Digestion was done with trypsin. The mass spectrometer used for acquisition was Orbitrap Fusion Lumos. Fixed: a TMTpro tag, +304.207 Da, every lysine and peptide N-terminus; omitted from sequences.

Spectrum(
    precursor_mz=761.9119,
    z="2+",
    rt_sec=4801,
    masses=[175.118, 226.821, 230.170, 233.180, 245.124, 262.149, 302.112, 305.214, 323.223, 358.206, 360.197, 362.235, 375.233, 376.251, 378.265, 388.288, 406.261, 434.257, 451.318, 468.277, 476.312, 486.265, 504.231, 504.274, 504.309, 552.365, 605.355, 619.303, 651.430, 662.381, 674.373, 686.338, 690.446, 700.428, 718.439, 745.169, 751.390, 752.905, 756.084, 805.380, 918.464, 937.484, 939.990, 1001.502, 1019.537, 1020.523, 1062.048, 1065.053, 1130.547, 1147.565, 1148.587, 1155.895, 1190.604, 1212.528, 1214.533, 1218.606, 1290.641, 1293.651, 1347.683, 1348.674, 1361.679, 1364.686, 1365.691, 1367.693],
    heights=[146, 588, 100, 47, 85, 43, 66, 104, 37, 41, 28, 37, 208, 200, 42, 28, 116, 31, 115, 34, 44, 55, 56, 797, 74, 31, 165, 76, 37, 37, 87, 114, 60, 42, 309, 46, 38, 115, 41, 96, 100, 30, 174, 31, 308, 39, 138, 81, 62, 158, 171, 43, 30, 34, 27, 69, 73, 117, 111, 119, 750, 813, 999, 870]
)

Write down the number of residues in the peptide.
10 amino acid residues.

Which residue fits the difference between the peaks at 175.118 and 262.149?
That is a gap of 87.031, so it matches serine (S) (residue mass 87.032).

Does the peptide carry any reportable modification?
Modifications to report: none.

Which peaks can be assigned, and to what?
m/z 175.118: y1 +R
m/z 262.149: y2 +S
m/z 375.233: y3 +L
m/z 504.274: y4 +E
m/z 619.303: y5 +D
m/z 805.380: y6 +W
m/z 918.464: y7 +L
m/z 1147.565: y9 +QT
m/z 376.251: b1 +A
m/z 504.309: b2 +Q
m/z 605.355: b3 +T
m/z 718.439: b4 +L
m/z 1019.537: b6 +WD
m/z 1148.587: b7 +E
m/z 245.124: y2-NH3
m/z 358.206: y3-NH3
m/z 486.265: y4-H2O
m/z 1001.502: y8-H2O
m/z 1130.547: y9-NH3
m/z 700.428: b4-H2O
m/z 476.312: a2
m/z 690.446: a4
m/z 752.905: precursor-H2O²⁺
m/z 305.214: intact tag

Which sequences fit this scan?
AQTLWDELSR
Posterior probability: 99%
Other candidates: -